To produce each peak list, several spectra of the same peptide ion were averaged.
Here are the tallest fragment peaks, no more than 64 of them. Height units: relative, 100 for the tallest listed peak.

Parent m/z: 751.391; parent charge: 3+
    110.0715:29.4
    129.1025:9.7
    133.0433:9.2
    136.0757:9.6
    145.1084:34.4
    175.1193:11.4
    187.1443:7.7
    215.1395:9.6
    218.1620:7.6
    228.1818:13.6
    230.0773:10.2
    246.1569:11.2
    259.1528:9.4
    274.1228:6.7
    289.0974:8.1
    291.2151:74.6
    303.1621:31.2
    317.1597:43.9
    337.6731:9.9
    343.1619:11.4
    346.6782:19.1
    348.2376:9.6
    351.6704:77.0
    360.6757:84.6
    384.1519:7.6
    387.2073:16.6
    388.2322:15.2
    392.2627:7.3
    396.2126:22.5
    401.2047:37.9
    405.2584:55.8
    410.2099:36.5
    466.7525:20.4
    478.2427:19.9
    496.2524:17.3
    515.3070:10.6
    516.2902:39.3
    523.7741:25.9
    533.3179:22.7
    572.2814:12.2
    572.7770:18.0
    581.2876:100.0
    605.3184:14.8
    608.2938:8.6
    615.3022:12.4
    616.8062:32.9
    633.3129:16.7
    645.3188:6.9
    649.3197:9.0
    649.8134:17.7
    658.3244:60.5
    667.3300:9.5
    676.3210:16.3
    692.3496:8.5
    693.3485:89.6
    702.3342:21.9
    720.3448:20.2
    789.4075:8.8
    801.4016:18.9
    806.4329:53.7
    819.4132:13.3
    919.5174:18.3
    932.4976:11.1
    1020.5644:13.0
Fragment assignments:
110.07,imm(H)
133.04,imm(C(cam))
136.08,imm(Y)
145.11,intact tag
187.14,internal TL-CO
215.14,internal TL
218.16,a1
230.08,internal ND
246.16,b1
274.12,internal LC[Carbamidomethyl]
289.10,internal C[Carbamidomethyl]Q
291.22,y1
317.16,b4++
343.16,internal LND
351.67,b5-H2O++
360.68,b5++
387.21,internal LLC[Carbamidomethyl]
388.23,y2-NH3
401.20,b6-H2O++
405.26,y2
410.21,b6++
466.75,b7++
478.24,b3-H2O
496.25,b3
515.31,y3-H2O
516.29,y3-NH3
523.77,b8++
533.32,y3
572.28,b9-H2O++
572.78,b9-NH3++
581.29,b9++
605.32,a4
608.29,b10-NH3++
615.30,b4-H2O
616.81,b10++
633.31,b4
658.32,b11-H2O++
667.33,b11++
676.32,y4-NH3
692.35,a5
693.35,y4
702.33,b5-H2O
720.34,b5
789.41,y5-NH3
801.40,b6-H2O
806.43,y5
819.41,b6
919.52,y6
932.50,b7
1020.56,y7
What it could be:
* [iTRAQ4plex]-TYSHSVLNDATLLC[Carbamidomethyl]QNK[iTRAQ4plex] (near certain, 99%)
PTMs: an iTRAQ 4-plex tag on the N-terminus, carbamidomethylation on C14 and an iTRAQ 4-plex tag on K17
Elemental formula: C91[13C]6H158N26[15N]2O31S
Calculated monoisotopic mass: 2251.1511 Da
Order not shown by the fragments: Y2-S3

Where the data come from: The sample was prepared from Plasmodium falciparum. MS2 fragmentation method: HCD.